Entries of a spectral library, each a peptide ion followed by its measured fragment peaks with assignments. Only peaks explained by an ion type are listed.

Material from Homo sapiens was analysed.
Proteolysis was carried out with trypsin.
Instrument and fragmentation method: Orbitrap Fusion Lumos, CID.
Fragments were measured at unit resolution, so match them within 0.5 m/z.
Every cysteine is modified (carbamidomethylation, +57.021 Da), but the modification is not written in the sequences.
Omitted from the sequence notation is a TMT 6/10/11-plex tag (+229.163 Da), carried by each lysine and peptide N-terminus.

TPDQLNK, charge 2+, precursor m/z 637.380
303.30 114 a(1)
331.23 386 b(1)
376.27 148 y(1)
472.27 96 y(6)++ or y(2)-H2O
490.38 136 y(2)
525.41 20 b(3)-H2O
543.34 815 b(3)
603.44 80 y(3)
604.33 29 y(3) 13C
628.52 640 parent-H2O++
671.41 60 b(4)
713.52 70 y(4)-H2O
714.51 102 y(4)-NH3
731.49 796 y(4)
732.45 35 y(4) 13C
756.45 23 a(5)
784.57 66 b(5)
846.54 33 y(5)
898.44 82 b(6)
899.37 38 b(6) 13C
926.57 34 y(6)-NH3
943.58 999 y(6)
944.60 55 y(6) 13C
Probability: 95%

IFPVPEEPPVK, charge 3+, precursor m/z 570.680
286.78 80 y(3)++
335.26 999 y(4)++
376.30 102 y(1)
399.80 30 y(5)++
475.38 37 y(2)
503.79 46 y(7)-H2O++
512.93 370 y(7)++
521.39 126 b(7)++
669.47 221 y(4)
670.53 23 y(4) 13C
686.51 419 b(4)
687.48 55 b(4) 13C
798.57 11 y(5)
912.59 37 b(6)
1041.61 360 b(7)
1042.64 83 b(7) 13C
Probability: 99%